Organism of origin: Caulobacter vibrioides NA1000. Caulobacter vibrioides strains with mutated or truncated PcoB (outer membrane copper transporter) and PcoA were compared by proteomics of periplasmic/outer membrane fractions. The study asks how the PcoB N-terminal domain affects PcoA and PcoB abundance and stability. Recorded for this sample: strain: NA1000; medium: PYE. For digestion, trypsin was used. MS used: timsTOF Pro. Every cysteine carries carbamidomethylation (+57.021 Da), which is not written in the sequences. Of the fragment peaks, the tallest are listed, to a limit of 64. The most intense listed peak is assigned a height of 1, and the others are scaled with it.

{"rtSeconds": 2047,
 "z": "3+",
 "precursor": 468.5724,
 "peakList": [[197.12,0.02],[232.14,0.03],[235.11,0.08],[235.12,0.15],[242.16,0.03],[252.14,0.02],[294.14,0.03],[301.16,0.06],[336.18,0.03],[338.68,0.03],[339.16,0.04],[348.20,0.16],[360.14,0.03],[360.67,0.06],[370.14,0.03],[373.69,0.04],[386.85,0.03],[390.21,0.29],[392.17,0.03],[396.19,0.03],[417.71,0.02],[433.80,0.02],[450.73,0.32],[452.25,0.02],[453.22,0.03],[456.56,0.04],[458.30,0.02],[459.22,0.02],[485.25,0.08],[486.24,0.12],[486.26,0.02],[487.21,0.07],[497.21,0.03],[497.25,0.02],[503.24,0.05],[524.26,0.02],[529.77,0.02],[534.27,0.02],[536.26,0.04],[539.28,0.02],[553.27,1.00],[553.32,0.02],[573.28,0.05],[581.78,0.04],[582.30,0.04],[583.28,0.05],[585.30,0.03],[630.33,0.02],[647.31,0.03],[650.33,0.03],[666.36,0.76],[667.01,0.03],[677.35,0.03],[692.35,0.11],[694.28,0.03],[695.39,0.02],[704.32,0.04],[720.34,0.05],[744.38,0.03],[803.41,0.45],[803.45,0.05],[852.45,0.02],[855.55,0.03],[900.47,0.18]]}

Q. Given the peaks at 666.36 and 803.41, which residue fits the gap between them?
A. The interval measures 137.05 and matches histidine (H), residue mass 137.06.

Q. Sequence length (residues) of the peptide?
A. Its length is 12 residues.

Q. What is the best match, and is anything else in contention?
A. QLDFPHIYASGR
Assignment confidence: firm

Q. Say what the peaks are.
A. y2+ = 232.14; PH internal = 235.12; y3-H2O+ = 301.16; b3-H2O+ = 339.16; PHI internal = 348.20; b6-H2O++ = 360.67; y4+ = 390.21; y8++ = 450.73; HIYA internal = 485.25; b4-NH3+ = 487.21; DFPH internal = 497.21; y9++ = 524.26; b9-H2O++ = 534.27; y5+ = 553.27; y10++ = 581.78; b5-H2O+ = 583.28; y6+ = 666.36; b6-H2O+ = 720.34; y7+ = 803.41

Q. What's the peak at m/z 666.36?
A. The annotation at m/z 666.36 is y6+, which stands for the last 6 residues (IYASGR), charge 1+.